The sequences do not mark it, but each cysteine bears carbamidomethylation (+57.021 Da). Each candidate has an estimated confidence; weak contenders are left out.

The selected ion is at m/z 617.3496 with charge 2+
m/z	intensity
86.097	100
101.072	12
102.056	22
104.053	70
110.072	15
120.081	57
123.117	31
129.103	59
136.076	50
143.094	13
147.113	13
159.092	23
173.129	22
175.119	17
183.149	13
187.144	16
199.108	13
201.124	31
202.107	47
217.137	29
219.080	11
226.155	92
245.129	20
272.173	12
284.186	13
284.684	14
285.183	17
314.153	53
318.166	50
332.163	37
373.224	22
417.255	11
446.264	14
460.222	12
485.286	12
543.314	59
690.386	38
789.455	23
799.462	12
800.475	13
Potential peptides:
* LSMIVFPKPTT [99%]
Mods: none
Chemical formula: C58H96N12O15S
Precursor mass error: +0.6 ppm
Backbone bonds with an ion: 7 of 10
From protein: Translation initiation factor IF-3 (Esi_0070_0072, D8LS76)
Position in protein: 278-288
Taxon: Ectocarpus siliculosus
Measured neutral mass: 1232.685 Da
Order not shown by the fragments: L1-S2, P9-T11
Annotated peaks: [(86.097, "imm(L/I)"), (102.056, "y1-H2O"), (104.053, "imm(M)"), (120.081, "imm(F)"), (173.129, "a2"), (199.108, "internal-PT"), (201.124, "b2"), (219.080, "internal-SM"), (226.155, "internal-PK"), (245.129, "internal-FP"), (314.153, "b3-H2O"), (318.166, "y3"), (332.163, "b3"), (373.224, "internal-FPK"), (446.264, "y4"), (543.314, "y5"), (690.386, "y6"), (789.455, "y7")]

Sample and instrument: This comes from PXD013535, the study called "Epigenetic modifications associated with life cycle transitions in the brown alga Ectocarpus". The sample was obtained from Ectocarpus siliculosus. The protease used was trypsin. Run on Q Exactive HF-X, fragmented with HCD.